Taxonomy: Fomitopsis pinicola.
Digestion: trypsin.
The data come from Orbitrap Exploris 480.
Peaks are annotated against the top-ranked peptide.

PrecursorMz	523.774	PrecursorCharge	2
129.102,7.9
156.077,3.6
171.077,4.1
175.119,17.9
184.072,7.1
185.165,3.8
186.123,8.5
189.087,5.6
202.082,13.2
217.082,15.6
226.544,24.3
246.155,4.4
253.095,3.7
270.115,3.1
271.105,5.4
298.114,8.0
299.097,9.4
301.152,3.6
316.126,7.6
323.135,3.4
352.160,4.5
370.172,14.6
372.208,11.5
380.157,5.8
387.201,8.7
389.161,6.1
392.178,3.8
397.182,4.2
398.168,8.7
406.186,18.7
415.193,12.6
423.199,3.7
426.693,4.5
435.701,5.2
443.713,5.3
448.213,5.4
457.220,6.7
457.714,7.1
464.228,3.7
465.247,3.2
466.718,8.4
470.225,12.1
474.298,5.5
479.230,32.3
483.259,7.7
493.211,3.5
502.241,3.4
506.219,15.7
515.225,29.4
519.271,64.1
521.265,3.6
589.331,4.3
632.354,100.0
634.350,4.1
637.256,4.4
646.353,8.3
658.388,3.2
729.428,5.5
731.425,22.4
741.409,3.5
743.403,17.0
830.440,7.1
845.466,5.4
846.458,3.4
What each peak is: 175.12 = y1 +R | 246.16 = y2 +A | 406.19 = y3 +C(cam) | 519.27 = y4 +L | 632.35 = y5 +I | 731.43 = y6 +V | 845.47 = y7 +N | 202.08 = b3 +GGS | 316.13 = b4 +N | 415.19 = b5 +V | 389.16 = y3-17 | 502.24 = y4-17 | 184.07 = b3-18 | 298.11 = b4-18 | 299.10 = b4-17 | 397.18 = b5-18 | 398.17 = b5-17 | 387.20 = a5 | 301.15 = internal-SNV
Best hit: GGSNVILC(cam)AR (confidence 99%)
Modifications: carbamidomethylation on C8
Formula: C42H75N15O14S
Monoisotopic mass: 1045.5339 Da
Explained intensity: 48%
Precursor neutral mass: 1045.533 Da
Order not shown by the fragments: G1-S3
Likely co-fragmented peptide: TDSPGDLVSR/2 at m/z 523.76, with 217.08 = b2 | 589.33 = y5 | 646.35 = y6 | 743.40 = y7 | 830.44 = y8